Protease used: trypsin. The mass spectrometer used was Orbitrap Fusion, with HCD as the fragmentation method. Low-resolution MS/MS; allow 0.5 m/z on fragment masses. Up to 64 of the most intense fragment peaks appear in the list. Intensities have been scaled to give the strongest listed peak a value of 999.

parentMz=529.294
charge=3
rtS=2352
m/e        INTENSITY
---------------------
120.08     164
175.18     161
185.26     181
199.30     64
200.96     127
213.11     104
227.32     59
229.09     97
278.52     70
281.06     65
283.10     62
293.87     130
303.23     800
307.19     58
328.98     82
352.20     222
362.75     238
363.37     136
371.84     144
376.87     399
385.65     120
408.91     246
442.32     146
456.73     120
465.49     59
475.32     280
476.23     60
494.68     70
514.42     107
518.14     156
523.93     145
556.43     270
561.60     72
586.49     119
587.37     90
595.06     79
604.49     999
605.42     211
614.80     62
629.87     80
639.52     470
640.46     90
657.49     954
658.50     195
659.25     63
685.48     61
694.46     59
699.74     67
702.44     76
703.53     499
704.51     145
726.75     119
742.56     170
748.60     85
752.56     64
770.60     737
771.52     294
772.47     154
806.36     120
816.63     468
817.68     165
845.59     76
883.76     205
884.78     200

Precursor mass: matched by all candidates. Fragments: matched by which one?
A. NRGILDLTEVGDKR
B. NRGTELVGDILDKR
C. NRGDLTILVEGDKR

C fits best.

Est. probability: 99%
Fragment ions:
| m/z | ion |
|---|---|
| 175.18 | y1 |
| 303.23 | y2 |
| 376.87 | b7-H2O^2+ |
| 408.91 | y7^2+ |
| 442.32 | b8^2+ |
| 465.49 | y8^2+ |
| 475.32 | y4 |
| 476.23 | y4 M+1 |
| 556.43 | b5 or b10^2+ |
| 604.49 | y5 |
| 605.42 | y5 M+1 |
| 629.87 | y11^2+ |
| 639.52 | b6-H2O |
| 657.49 | b6 |
| 685.48 | y6-H2O |
| 703.53 | y6 |
| 704.51 | y6 M+1 |
| 752.56 | b7-H2O |
| 770.60 | b7 |
| 771.52 | b7 M+1 |
| 816.63 | y7 |
| 817.68 | y7 M+1 |
| 883.76 | b8 |